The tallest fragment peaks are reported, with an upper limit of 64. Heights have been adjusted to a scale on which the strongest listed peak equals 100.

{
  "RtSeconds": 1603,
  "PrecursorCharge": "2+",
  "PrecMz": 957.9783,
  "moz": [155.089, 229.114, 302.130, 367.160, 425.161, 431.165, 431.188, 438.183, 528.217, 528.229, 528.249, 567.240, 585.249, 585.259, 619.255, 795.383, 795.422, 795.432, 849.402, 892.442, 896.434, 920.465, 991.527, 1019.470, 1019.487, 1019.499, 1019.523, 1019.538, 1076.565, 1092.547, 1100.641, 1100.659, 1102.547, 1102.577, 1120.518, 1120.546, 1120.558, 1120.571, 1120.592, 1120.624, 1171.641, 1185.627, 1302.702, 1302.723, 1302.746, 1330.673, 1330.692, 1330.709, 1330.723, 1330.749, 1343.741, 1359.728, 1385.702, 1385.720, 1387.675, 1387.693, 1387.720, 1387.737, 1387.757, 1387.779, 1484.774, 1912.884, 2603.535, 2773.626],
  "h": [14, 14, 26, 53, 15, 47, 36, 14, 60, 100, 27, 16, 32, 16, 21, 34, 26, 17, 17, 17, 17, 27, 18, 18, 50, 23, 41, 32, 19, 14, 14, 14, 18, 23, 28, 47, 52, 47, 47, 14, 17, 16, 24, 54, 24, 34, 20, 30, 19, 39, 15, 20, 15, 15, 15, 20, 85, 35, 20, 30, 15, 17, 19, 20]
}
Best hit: SDVEVYRAVTPLGPPDAE, probability 99%
Molecular formula: C84H131N21O30
Theoretical neutral mass: 1913.9371 Da
Precursor error: +2.6 ppm
Backbone bonds with an ion: 8 of 17
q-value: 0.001
Protein's organism: Homo sapiens
Residues the ladder does not order: S1-V3, E4-V5, Y6-R7, A8-V9, P11-L12, P15-E18
Matched peaks:
- 302.13: b3
- 367.16: int. GPPD
- 528.23: y5
- 567.24: y6-H2O
- 585.25: y6
- 795.38: y8
- 849.40: b7
- 896.43: y9
- 1019.52: b9
- 1102.55: b10-H2O
- 1120.56: b10
- 1302.70: a12
- 1330.69: b12
- 1359.73: a13
- 1385.70: y13
- 1387.72: b13
- 1484.77: b14

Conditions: The specimen is from Homo sapiens. Conditions of this sample: run type: fraction series; strain: IHW09043; material: HLA-homozygous B lymphoblastoid cells; medium: RPMI with 15% fetal bovine serum and sodium pyruvate; extract: HLA-DQ-bound peptides (SPVL3 antibody affinity eluate); fraction: RP-HPLC fraction 21. Digestion enzyme: none used. Mass spectrometer: TripleTOF 5600.